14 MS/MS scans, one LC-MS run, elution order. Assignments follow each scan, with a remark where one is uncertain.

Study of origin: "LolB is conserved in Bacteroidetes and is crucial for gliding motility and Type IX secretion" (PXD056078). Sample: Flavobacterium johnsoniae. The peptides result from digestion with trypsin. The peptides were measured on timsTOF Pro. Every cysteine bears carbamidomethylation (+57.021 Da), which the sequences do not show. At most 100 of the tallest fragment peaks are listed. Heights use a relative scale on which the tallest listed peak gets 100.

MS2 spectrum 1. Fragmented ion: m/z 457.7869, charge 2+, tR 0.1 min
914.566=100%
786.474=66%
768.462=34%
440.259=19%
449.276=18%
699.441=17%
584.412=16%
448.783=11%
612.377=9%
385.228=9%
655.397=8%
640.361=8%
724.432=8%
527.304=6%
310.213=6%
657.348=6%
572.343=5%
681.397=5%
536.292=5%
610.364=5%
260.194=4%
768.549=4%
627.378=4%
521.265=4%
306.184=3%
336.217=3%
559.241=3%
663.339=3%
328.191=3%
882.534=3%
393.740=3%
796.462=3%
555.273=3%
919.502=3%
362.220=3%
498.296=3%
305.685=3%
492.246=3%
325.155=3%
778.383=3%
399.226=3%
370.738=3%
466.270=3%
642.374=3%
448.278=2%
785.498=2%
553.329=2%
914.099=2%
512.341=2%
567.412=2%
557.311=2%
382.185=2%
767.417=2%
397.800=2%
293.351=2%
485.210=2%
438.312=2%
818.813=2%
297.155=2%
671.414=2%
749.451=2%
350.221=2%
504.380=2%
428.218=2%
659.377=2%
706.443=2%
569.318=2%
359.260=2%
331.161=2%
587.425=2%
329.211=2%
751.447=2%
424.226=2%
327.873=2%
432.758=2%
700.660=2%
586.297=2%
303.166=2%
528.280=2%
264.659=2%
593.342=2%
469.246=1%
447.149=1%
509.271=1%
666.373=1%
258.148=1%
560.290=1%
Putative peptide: KSDKPVLK
Confidence: 0.90
Peak assignments: y2 260.194; a3 303.166; internal PVL 310.213; b6(2+) 328.191; b3 331.161; y6(2+) 350.221; y3 359.260; y7-NH3(2+) 385.228; y7(2+) 393.740; precursor-H2O(2+) 448.783; precursor-NH3(2+) 449.276; y5 584.412; y6 699.441; b7-NH3 751.447; b7 768.462; y7 786.474; precursor 914.566

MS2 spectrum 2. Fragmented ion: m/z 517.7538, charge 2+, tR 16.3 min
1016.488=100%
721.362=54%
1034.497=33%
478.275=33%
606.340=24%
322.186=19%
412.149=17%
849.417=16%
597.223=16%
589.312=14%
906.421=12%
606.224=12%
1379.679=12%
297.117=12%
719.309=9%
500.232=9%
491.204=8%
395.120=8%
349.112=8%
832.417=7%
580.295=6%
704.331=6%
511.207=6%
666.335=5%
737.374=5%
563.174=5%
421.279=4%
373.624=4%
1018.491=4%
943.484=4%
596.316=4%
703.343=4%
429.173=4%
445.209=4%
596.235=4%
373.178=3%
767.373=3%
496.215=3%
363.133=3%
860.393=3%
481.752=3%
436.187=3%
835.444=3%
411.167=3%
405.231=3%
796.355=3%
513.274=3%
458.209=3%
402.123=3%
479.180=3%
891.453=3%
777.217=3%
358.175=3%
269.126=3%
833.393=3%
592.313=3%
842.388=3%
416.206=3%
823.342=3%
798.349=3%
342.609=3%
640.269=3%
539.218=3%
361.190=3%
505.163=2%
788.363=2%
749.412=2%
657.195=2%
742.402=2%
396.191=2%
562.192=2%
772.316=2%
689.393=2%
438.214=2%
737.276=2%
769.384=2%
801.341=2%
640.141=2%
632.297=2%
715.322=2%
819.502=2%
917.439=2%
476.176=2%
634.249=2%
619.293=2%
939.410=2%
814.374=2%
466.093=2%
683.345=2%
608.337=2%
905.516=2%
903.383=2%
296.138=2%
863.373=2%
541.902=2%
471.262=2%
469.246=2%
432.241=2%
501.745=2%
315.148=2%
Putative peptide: QGQDQGVFR
Confidence: 0.99
Peak assignments: b3-H2O 296.138; b3-NH3 297.117; y2 322.186; y6(2+) 361.190; b4-H2O 411.167; b4-NH3 412.149; y7-H2O(2+) 416.206; b4 429.173; y8-NH3(2+) 445.209; y4 478.275; b5-H2O 539.218; y5-NH3 589.312; b6-H2O 596.235; b6-NH3 597.223; y5 606.340; y6-H2O 703.343; y6-NH3 704.331; y6 721.362; b8-H2O 842.388; y7 849.417; b8 860.393; precursor 1034.497

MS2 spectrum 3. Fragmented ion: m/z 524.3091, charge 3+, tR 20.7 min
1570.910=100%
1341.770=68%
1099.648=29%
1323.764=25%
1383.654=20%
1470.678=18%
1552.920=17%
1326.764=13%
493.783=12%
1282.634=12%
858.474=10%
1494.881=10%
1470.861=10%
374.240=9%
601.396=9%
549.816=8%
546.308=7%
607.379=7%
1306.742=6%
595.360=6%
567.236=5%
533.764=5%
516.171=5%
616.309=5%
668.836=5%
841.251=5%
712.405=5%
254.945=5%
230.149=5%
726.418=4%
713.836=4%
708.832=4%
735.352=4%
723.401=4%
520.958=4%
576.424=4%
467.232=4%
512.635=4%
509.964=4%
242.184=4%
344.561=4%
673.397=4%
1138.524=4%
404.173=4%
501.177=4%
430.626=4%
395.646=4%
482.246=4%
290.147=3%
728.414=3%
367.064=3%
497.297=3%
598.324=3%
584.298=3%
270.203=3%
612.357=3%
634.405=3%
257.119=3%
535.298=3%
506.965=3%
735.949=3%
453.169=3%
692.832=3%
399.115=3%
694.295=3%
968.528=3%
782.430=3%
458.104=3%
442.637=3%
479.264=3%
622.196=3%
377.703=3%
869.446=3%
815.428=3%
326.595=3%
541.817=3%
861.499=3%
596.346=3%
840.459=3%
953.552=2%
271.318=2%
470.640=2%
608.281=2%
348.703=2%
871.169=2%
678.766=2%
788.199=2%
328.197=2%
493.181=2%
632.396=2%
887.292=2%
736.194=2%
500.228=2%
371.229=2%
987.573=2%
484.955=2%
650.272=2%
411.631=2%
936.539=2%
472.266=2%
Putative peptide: TKEILKEQQVLGGK
Confidence: 0.90
Peak assignments: b2 230.149; internal KEI 371.229; y4 374.240; y9(2+) 493.783; y10-NH3(2+) 541.817; b9(2+) 549.816; y7-NH3 712.405; y8-H2O 840.459; y8 858.474; y10 1099.648; y12-H2O 1323.764; y12 1341.770; precursor 1570.910

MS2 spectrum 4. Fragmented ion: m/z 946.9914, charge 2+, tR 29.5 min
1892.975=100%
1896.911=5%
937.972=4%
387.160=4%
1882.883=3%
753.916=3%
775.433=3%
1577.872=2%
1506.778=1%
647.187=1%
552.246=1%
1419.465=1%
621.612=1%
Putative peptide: SNNAPISYATVSLKENGK
Confidence: 0.60
Peak assignments: b4 387.160; y14(2+) 753.916; y7 775.433; precursor-H2O(2+) 937.972; y15 1577.872; precursor 1892.975

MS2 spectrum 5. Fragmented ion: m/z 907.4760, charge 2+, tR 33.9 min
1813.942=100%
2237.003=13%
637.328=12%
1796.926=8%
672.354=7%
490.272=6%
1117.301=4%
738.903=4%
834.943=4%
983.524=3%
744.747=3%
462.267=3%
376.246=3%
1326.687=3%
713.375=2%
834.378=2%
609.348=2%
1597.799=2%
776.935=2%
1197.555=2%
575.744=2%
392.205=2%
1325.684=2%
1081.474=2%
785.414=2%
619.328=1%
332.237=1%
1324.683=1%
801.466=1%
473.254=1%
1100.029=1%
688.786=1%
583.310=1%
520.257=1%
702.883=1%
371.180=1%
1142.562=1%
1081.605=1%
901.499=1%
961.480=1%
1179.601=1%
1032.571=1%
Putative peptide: FDKVFFETKPEDLAK
Confidence: 0.90
Peak assignments: b4 490.272; b5-H2O 619.328; b5 637.328; y6 672.354; y8 901.499; y11 1324.683; y11+i 1325.684; y11+2i 1326.687; precursor 1813.942

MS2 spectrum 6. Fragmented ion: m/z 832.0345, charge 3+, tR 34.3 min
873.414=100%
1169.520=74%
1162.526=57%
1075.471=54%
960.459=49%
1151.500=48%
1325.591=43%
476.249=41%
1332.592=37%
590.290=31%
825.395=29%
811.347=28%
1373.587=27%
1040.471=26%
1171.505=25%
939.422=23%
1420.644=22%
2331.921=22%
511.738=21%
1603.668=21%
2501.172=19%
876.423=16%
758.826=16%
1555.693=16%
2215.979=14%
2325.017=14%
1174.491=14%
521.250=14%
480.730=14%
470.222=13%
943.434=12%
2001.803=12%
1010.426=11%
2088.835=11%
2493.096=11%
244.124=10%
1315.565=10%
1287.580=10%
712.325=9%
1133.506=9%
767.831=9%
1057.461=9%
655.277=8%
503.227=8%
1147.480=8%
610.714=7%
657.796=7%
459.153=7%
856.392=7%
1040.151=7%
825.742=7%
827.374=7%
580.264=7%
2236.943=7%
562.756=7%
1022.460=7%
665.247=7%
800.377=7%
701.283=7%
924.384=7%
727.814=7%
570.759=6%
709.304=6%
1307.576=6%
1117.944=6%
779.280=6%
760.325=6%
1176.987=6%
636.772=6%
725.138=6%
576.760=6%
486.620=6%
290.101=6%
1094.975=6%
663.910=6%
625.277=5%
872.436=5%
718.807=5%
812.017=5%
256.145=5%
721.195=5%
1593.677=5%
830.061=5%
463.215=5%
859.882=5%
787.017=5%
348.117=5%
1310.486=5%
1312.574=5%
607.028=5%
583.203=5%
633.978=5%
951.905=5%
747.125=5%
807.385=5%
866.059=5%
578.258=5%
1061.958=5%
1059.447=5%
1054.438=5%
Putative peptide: NEHPFSINTEYSDSPWNSQNK
Confidence: 0.99
Peak assignments: internal SDS 290.101; b8(2+) 470.222; y4 476.249; y8(2+) 480.730; b9-H2O(2+) 511.738; b10-NH3(2+) 576.760; y5 590.290; b5 625.277; b11-H2O(2+) 657.796; y12-H2O(2+) 718.807; y12(2+) 727.814; b13-H2O(2+) 758.826; b13(2+) 767.831; b7-H2O 807.385; b14(2+) 811.347; b7 825.395; y7-NH3 856.392; b15(2+) 859.882; y7 873.414; b8 939.422; y8-NH3 943.434; y8 960.459; b9-H2O 1022.460; b9 1040.471; y18(2+) 1057.461; y9 1075.471; b10-H2O 1151.500; y10 1162.526; b10 1169.520; b20(2+) 1174.491; y11-H2O 1307.576; b11-NH3 1315.565; y11 1325.591; b11 1332.592; y13 1555.693; b14-H2O 1603.668; b17-NH3 2001.803; b18-NH3 2088.835

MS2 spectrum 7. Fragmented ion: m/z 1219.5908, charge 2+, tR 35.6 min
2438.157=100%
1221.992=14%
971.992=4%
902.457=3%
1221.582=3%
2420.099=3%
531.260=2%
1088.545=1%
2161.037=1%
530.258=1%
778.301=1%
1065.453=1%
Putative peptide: YNMSPGQGTEATISVTGTLPNGDK
Confidence: 0.60
Peak assignments: y5 530.258; y9 902.457; y20(2+) 971.992; y11 1088.545; y22 2161.037; precursor 2438.157

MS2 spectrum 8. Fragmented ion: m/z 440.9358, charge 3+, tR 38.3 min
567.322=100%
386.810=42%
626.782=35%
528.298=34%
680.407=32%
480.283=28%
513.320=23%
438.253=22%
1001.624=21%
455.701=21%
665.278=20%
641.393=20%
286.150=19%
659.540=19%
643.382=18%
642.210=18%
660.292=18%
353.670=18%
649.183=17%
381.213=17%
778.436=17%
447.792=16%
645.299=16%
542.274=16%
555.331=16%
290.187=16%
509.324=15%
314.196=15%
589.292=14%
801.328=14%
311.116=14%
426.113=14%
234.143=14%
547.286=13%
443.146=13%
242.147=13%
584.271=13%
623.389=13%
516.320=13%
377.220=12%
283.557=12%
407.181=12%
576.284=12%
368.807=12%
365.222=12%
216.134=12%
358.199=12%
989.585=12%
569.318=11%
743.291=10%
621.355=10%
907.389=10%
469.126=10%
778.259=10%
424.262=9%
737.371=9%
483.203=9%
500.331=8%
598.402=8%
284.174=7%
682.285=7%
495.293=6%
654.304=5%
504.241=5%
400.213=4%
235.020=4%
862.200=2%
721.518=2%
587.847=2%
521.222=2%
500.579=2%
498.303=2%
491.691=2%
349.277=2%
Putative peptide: KIQSALISVFSK
Confidence: 0.99
Peak assignments: y2-H2O 216.134; y2 234.143; y3 381.213; y4 480.283; y5 567.322; b11(2+) 587.847; b6-H2O 623.389; b6 641.393; y6 680.407

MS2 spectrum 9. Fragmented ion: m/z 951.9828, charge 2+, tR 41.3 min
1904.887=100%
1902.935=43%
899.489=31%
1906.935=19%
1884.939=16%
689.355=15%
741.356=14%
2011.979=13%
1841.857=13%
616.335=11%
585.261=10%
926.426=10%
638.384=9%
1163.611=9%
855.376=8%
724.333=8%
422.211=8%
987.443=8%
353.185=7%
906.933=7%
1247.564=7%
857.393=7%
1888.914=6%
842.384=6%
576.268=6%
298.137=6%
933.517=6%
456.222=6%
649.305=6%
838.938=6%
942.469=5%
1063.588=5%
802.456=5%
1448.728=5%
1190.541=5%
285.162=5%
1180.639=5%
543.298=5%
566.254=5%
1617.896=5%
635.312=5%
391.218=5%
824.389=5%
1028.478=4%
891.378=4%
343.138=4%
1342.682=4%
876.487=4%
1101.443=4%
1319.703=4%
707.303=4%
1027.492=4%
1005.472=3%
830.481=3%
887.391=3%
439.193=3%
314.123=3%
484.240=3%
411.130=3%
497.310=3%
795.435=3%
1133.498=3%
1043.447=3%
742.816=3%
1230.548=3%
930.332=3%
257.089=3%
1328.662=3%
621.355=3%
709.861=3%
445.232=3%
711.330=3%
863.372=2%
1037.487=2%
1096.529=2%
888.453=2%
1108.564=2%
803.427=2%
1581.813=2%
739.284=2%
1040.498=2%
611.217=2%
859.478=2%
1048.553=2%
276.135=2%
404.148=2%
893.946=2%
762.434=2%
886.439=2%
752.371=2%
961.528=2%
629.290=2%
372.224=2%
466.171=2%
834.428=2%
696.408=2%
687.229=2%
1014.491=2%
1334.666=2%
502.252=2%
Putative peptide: LNTLTLGYTAPEM(ox)FTSK
Confidence: 0.90
Peak assignments: y5 629.290; b6-H2O 638.384; y7 855.376; b8 876.487; y16-H2O(2+) 886.439; y8 926.426; y9 1027.492; b10 1048.553; y10 1190.541; y11-NH3 1230.548; y11 1247.564
Probably mixed in: NNGGIEGVTYPILADTNR (2+), giving b4 343.138; b5 456.222; b6 585.261; y6 689.355; b8 741.356; y8 899.489; y10 1163.611; y12 1319.703; y13 1448.728

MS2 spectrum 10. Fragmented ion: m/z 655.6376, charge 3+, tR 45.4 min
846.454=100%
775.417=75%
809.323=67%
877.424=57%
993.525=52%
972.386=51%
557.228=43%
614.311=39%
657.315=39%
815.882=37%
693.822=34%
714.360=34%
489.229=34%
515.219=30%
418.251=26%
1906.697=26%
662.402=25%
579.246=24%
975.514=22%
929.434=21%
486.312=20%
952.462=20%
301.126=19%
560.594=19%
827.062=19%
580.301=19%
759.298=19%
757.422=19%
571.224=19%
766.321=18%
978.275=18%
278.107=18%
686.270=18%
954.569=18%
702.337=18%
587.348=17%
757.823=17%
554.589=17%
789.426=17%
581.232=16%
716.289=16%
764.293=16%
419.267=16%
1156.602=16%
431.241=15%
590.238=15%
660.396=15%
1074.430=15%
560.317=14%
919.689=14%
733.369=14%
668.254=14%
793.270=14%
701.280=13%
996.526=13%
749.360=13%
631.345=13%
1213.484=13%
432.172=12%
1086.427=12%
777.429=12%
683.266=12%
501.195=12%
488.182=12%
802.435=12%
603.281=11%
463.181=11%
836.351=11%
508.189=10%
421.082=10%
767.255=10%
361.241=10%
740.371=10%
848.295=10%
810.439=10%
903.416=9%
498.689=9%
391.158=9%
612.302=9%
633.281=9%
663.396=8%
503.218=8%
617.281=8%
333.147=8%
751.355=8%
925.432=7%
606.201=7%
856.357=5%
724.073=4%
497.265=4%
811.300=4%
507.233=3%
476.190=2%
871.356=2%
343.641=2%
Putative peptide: FMATDNEYFADEIGTLK
Confidence: 0.90
Peak assignments: y3 361.241; internal FADE 463.181; y9(2+) 497.265; y6 660.396; y7-H2O 757.422; y7 775.417; b7 809.323; y8 846.454; b8 972.386; y9-H2O 975.514; y9 993.525; y10 1156.602

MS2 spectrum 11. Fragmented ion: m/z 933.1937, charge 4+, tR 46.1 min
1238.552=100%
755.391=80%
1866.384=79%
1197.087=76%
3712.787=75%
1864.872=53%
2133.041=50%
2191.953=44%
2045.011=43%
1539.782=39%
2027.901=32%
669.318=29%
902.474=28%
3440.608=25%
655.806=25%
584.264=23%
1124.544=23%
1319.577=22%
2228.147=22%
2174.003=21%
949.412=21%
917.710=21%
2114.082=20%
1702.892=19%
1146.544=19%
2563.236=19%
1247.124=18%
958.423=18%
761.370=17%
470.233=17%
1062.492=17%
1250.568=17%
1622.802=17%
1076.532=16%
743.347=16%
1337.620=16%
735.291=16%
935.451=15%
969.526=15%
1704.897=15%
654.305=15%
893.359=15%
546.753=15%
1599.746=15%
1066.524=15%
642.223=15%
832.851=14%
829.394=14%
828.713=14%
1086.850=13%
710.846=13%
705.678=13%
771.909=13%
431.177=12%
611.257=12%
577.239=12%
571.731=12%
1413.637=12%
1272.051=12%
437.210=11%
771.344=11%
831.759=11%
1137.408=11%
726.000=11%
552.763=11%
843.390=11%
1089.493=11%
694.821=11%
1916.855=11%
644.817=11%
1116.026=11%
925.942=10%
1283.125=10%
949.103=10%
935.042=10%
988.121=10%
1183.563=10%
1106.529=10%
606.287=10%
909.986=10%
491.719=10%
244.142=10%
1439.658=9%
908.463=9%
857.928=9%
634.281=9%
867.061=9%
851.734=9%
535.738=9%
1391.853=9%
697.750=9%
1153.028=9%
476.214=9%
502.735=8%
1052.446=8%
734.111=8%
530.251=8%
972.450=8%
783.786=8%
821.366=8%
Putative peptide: FM(ox)AEM(ox)KPNSVAVFNSNDIYPISADSTLPFAQHR
Confidence: 0.90
Peak assignments: internal AEM(ox)K 476.214; b10(2+) 584.264; b11-NH3(2+) 611.257; b5 642.223; b12(2+) 669.318; y6 755.391; b15(2+) 843.390; y16(2+) 908.463; b17-NH3(2+) 949.412; y8 969.526; y19(2+) 1066.524; y21(2+) 1197.087; b11 1238.552; b12 1337.620; y14 1539.782; b18 2027.901; y18 2045.011; y23 2563.236

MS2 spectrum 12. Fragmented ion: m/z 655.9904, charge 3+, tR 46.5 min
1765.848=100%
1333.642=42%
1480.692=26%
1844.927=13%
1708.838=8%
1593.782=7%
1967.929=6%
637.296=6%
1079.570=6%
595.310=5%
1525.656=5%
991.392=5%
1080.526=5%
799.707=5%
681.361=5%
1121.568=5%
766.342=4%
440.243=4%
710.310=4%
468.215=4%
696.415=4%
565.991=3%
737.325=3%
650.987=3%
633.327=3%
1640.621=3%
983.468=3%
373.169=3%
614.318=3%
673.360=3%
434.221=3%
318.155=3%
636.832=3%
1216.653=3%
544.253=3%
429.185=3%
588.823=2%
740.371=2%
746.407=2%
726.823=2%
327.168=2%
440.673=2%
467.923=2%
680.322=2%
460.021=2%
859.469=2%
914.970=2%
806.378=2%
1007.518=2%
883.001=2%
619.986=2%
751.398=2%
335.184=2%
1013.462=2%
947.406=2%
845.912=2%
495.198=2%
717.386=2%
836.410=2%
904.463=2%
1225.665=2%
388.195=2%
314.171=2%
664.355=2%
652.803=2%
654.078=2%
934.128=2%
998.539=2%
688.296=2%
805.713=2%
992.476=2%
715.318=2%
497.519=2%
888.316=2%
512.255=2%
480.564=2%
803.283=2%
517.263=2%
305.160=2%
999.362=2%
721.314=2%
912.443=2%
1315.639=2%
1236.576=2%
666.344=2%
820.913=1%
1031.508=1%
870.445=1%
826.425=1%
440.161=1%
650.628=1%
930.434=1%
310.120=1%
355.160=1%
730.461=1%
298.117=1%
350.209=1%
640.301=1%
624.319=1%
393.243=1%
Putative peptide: SLGDLFPDNLKEDFAER
Confidence: 0.99
Peak assignments: b4-H2O 355.160; b4 373.169; b6 633.327; y5 637.296; y6 766.342; y14-H2O(2+) 845.912; y8 1007.518; y9 1121.568; y10 1236.576; y11-H2O 1315.639; y11 1333.642; y12 1480.692; y13 1593.782; y14 1708.838; y15 1765.848

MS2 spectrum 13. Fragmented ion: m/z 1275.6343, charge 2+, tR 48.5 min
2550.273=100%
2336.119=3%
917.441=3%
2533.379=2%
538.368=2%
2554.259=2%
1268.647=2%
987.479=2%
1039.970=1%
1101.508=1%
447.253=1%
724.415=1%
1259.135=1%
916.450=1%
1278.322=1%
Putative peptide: LTPLIGEFSTNYLNAPDQEAQTK
Confidence: 0.90
Peak assignments: y4 447.253; b5 538.368; b7 724.415; y8 916.450; y9 987.479; y10 1101.508; y21 2336.119

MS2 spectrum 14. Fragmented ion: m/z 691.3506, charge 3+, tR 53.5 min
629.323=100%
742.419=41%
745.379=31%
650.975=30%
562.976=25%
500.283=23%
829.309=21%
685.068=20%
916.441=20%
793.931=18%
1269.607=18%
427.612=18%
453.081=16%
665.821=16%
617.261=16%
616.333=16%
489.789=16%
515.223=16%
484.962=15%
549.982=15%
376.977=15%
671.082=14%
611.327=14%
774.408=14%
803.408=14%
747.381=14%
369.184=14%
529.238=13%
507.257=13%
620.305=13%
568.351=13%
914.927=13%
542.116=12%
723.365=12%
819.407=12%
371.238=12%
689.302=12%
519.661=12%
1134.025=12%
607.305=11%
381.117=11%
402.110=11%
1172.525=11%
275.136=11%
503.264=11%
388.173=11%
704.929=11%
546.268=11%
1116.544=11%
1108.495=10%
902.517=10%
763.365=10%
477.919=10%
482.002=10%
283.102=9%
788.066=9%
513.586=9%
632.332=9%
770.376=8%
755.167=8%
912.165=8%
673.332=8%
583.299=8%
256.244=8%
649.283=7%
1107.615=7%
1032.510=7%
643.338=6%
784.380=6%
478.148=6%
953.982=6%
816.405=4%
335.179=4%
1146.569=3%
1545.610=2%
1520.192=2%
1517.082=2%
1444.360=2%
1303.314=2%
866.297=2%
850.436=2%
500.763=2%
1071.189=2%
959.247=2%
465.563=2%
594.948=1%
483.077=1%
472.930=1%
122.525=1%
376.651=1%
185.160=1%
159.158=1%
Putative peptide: IIELM(ox)EAVDNWIEEPVR
Confidence: 0.90
Peak assignments: y3 371.238; y4 500.283; internal VDNW 515.223; internal DNWI 529.238; b5 616.333; y10-NH3(2+) 620.305; y5 629.323; y6 742.419; b6 745.379; b7 816.405; y15-NH3(2+) 914.927